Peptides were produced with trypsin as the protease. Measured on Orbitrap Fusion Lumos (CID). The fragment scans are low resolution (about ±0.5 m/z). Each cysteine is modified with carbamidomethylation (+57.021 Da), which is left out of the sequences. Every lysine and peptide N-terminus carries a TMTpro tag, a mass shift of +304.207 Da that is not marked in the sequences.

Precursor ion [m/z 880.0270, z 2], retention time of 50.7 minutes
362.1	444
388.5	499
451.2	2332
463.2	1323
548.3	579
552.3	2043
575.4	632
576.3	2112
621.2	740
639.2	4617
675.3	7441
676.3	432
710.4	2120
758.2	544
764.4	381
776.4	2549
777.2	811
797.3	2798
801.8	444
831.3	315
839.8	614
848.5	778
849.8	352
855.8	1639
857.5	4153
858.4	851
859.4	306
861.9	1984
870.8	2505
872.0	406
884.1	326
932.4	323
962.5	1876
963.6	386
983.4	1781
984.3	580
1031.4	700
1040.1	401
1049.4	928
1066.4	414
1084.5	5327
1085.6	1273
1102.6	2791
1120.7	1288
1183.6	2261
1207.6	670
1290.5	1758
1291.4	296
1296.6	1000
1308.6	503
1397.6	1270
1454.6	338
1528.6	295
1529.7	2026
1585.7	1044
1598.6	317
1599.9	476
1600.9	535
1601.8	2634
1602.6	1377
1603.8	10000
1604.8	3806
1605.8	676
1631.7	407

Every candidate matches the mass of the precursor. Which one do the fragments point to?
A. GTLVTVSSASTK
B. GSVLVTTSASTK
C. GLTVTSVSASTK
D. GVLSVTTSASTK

Chosen: A (GTLVTVSSASTK).

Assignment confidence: 99%
Fragment matches:
362.1: b1
451.2: y1
463.2: b2
548.3: a3
552.3: y2
576.3: b3
639.2: y3
675.3: b4
676.3: b4+i
710.4: y4
776.4: b5
797.3: y5
857.5: b6-H2O
858.4: b6-H2O+i
870.8: precursor-H2O²⁺
962.5: b7
963.6: b7+i
983.4: y7
984.3: y7+i
1049.4: b8
1084.5: y8
1085.6: y8+i
1102.6: b9-H2O
1120.7: b9
1183.6: y9
1207.6: b10
1296.6: y10
1308.6: b11
1397.6: y11